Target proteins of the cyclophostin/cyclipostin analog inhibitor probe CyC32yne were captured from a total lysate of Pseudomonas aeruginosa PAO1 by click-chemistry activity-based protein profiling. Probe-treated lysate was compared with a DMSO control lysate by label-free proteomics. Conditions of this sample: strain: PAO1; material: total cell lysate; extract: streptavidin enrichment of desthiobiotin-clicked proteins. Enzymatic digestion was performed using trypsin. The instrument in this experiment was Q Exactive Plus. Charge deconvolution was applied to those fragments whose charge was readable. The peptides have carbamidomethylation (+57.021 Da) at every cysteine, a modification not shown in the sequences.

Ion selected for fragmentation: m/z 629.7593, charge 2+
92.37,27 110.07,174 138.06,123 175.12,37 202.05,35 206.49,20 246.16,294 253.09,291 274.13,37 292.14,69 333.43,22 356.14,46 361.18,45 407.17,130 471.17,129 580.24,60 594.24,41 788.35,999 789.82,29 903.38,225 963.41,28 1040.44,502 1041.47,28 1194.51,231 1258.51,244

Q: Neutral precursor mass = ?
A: (m/z − 1.00728) × 2 = 1257.504 Da.

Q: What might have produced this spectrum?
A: AM(ox)HDPSQDDAR
Posterior probability: 0.99

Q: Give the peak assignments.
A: 110.07 is imm H; 175.12 is y1; 246.16 is y2; 253.09 is internal HD; 292.14 is b3-CH4SO; 356.14 is b3; 361.18 is y3; 407.17 is b4-CH4SO; 471.17 is b4; 594.24 is y10 2+; 788.35 is y7; 903.38 is y8; 1040.44 is y9; 1258.51 is precursor

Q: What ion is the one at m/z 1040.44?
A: That peak, m/z 1040.44, is y9: the last 9 residues (HDPSQDDAR), charge 1+.

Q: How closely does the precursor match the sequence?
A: The deviation from the calculated m/z of 629.7595 is -0.3 ppm.

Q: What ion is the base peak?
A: The annotation at m/z 788.35 is y7, which stands for the last 7 residues (PSQDDAR), charge 1+.